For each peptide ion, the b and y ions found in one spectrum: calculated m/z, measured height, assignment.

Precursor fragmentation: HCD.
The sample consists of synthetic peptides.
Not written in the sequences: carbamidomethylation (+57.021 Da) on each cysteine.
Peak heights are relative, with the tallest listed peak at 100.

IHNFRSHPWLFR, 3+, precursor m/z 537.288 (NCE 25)
175.119 9 y1
251.150 23 b2
322.187 2 y2
359.705 59 y5²⁺
365.193 3 b3
435.271 9 y3
446.730 19 b7²⁺
495.257 3 b8²⁺
621.351 6 y4
623.336 12 y9²⁺
644.839 2 b10²⁺
680.357 100 y10²⁺
718.404 16 y5
748.887 13 y11²⁺
892.454 33 b7

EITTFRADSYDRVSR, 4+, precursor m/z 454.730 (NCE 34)
175.119 6 y1
181.113 1 y3²⁺
243.134 1 b2
259.164 17 y4²⁺
262.151 3 y2
316.677 1 y5²⁺
361.219 5 y3
398.209 2 y6²⁺
408.874 7 y10³⁺
441.725 41 y7²⁺
457.897 41 y11³⁺
485.900 5 b12³⁺
491.580 62 y12³⁺
499.239 4 y8²⁺
511.251 2 b9²⁺
517.320 1 y4
525.262 100 y13³⁺
534.757 9 y9²⁺
562.957 4 y14³⁺
592.298 1 b5
632.347 1 y5
728.347 3 b12²⁺

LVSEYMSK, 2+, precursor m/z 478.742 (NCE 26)
147.113 1 y1
213.160 20 b2
234.145 5 y2
300.192 1 b3
365.185 4 y3
372.665 1 y6²⁺
422.199 1 y7²⁺
429.234 1 b4
528.249 7 y4
657.291 4 y5
744.323 100 y6
843.392 13 y7

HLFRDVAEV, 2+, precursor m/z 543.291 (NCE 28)
118.086 12 y1
247.129 6 y2
251.150 50 b2
318.166 3 y3
335.177 13 b5²⁺
384.711 17 b6²⁺
420.230 38 b7²⁺
484.751 100 b8²⁺
669.347 8 b5
688.362 6 y6
768.415 9 b6
835.431 86 y7
839.452 29 b7
948.515 57 y8
968.495 23 b8

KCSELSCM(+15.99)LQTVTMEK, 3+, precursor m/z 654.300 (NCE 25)
147.113 10 y1
276.155 9 y2
407.196 19 y3
505.208 9 b4
506.698 35 b8²⁺
508.244 48 y4
548.772 6 y9²⁺
563.240 8 b9²⁺
607.312 41 y5
618.292 37 b5
628.788 10 y10²⁺
672.304 8 y11²⁺
677.794 8 b11²⁺
705.324 29 b6
708.360 100 y6
836.418 90 y7
865.354 29 b7
949.502 47 y8
1012.390 33 b8
1096.538 11 y9
1125.474 9 b9

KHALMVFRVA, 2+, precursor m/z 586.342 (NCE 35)
189.123 2 y2
266.161 22 b2
337.198 10 b3
345.224 4 y3
414.233 1 b7²⁺
450.282 4 b4
492.284 13 b8²⁺
492.293 13 y4
522.295 65 y9²⁺
541.818 1 b9²⁺
581.323 2 b5
591.361 14 y5
680.391 1 b6
722.402 30 y6
827.460 1 b7
835.486 58 y7
906.523 100 y8
1043.582 13 y9

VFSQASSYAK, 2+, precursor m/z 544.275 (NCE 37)
147.113 22 y1
218.150 27 y2
247.144 34 b2
334.176 3 b3
381.213 26 y3
468.245 23 y4
555.277 36 y5
626.314 63 y6
754.373 12 y7
841.405 100 y8
988.473 23 y9

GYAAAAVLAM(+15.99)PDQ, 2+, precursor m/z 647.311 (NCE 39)
147.076 45 y1
221.092 48 b2
262.103 38 y2
292.129 48 b3
359.156 100 y3
363.166 18 b4
434.203 13 b5
505.241 13 b6
506.192 8 y4
604.309 4 b7
717.393 1 b8